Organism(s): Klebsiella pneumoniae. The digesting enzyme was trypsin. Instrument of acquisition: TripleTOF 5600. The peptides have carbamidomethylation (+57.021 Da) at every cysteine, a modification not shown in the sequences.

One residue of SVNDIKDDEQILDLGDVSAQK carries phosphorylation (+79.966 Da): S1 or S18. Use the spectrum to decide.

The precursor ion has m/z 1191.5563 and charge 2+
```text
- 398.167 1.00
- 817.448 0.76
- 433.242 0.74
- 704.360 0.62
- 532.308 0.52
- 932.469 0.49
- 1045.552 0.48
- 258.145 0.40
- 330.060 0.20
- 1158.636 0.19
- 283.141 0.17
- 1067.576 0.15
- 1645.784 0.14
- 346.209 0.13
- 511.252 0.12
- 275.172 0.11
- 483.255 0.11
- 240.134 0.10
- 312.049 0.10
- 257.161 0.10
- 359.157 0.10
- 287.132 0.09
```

There is a fit between y4 at 433.242, y7 at 704.360 and y8 at 817.448 and S1, and none between y4 at 433.242, y7 at 704.360 and y8 at 817.448 and S18. The peptide is S[+79.9663]VNDIKDDEQILDLGDVSAQK; the site is S1.

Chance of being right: 0.99
Peak labels:
275.172 y2
346.209 y3
433.242 y4
532.308 y5
704.360 y7
817.448 y8
932.469 y9
1045.552 y10
1158.636 y11
1645.784 y15
257.161 y2-H2O
258.145 y2-NH3
283.141 b3-H3PO4
398.167 b4-H3PO4
511.252 b5-H3PO4
359.157 int. KDD